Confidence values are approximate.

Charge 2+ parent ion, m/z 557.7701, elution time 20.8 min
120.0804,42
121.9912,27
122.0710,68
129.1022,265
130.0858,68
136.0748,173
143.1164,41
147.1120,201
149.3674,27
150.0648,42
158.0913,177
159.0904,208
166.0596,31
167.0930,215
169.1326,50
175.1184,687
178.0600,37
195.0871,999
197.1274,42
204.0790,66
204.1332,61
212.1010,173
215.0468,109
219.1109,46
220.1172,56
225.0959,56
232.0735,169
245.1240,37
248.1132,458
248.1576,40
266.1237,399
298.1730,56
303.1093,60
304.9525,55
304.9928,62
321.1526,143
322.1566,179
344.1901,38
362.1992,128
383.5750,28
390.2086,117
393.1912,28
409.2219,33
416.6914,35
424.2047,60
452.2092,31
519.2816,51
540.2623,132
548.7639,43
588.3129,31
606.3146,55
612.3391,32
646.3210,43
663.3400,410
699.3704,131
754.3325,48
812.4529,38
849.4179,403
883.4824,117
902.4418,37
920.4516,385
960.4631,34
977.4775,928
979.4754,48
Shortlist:
#1 HGAWGSSAVSR [0.99]
Modifications: none
Share of listed intensity explained: 61%
Bonds covered: 7 of 10
Residues whose order the peaks leave open: S7-S10
Fragment annotation: 195.0871 [b2]; 977.4775 [y10]; 175.1184 [y1]; 248.1132 [b3-H2O]; 663.3400 [y7]; 849.4179 [y8]; 266.1237 [b3]; 920.4516 [y9]; 167.0930 [a2]; 159.0904 [immonium W]; 158.0913 [y1-NH3]; 606.3146 [y6]; 519.2816 [y5]; 548.7639 [p-H2O^2]; 344.1901 [y3-NH3]; 902.4418 [y9-H2O]; 245.1240 [y2-NH3]; 588.3129 [y6-H2O]

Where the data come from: The biological source of the sample is Mus musculus. Sample details: material: male germ cells; fraction: fraction 3. The digest was prepared with trypsin. How were the spectra acquired? On Q Exactive HF, using HCD.